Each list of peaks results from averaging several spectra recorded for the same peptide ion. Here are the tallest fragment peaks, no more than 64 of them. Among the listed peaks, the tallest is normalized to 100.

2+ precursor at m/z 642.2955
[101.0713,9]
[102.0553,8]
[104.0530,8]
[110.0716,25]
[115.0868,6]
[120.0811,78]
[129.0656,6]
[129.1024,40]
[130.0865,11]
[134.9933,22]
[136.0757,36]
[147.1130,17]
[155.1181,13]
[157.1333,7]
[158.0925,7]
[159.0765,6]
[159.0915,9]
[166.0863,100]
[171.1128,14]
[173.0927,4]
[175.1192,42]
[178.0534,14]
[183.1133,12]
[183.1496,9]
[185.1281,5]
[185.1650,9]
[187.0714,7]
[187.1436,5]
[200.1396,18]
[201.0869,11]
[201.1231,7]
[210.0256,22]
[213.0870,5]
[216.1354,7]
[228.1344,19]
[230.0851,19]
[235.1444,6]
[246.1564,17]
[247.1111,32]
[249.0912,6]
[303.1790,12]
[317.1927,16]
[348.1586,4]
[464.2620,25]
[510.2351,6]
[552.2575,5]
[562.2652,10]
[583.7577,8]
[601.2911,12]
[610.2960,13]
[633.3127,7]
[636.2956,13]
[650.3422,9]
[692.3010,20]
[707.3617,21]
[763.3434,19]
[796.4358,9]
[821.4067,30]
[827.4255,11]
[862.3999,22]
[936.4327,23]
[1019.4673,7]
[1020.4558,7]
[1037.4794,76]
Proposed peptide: VM[+15.9949]TDNGWFAAR, probability 99%
Modified residues: oxidation on M2 | Chemical formula: C56H82N16O17S | Theoretical neutral mass: 1282.5765 Da | Share of listed intensity explained: 42% | Backbone bonds with an ion: 9 of 10 | Species: Escherichia coli
Ions assigned:
[101.0713,9] [?]
[102.0553,8] [?]
[104.0530,8] [immonium M]
[110.0716,25] [?]
[115.0868,6] [?]
[120.0811,78] [immonium F]
[129.0656,6] [?]
[129.1024,40] [?]
[130.0865,11] [?]
[134.9933,22] [?]
[136.0757,36] [?]
[147.1130,17] [?]
[155.1181,13] [?]
[157.1333,7] [?]
[158.0925,7] [y1-NH3]
[159.0765,6] [?]
[159.0915,9] [immonium W]
[166.0863,100] [?]
[171.1128,14] [?]
[173.0927,4] [?]
[175.1192,42] [y1]
[178.0534,14] [?]
[183.1133,12] [b2-CH4SO]
[183.1496,9] [?]
[185.1281,5] [?]
[185.1650,9] [?]
[187.0714,7] [?]
[187.1436,5] [?]
[200.1396,18] [?]
[201.0869,11] [?]
[201.1231,7] [?]
[210.0256,22] [?]
[213.0870,5] [?]
[216.1354,7] [?]
[228.1344,19] [?]
[230.0851,19] [?]
[235.1444,6] [?]
[246.1564,17] [y2]
[247.1111,32] [b2]
[249.0912,6] [?]
[303.1790,12] [?]
[317.1927,16] [y3]
[348.1586,4] [b3]
[464.2620,25] [y4]
[510.2351,6] [y9-H2O^2]
[552.2575,5] [?]
[562.2652,10] [?]
[583.7577,8] [y10-H2O^2]
[601.2911,12] [?]
[610.2960,13] [prec-CH4SO^2]
[633.3127,7] [?]
[636.2956,13] [?]
[650.3422,9] [y5]
[692.3010,20] [?]
[707.3617,21] [y6]
[763.3434,19] [?]
[796.4358,9] [?]
[821.4067,30] [y7]
[827.4255,11] [?]
[862.3999,22] [?]
[936.4327,23] [y8]
[1019.4673,7] [y9-H2O]
[1020.4558,7] [y9-H2O+i]
[1037.4794,76] [y9]

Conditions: The sample is from Escherichia coli. Fragment ions were generated by HCD.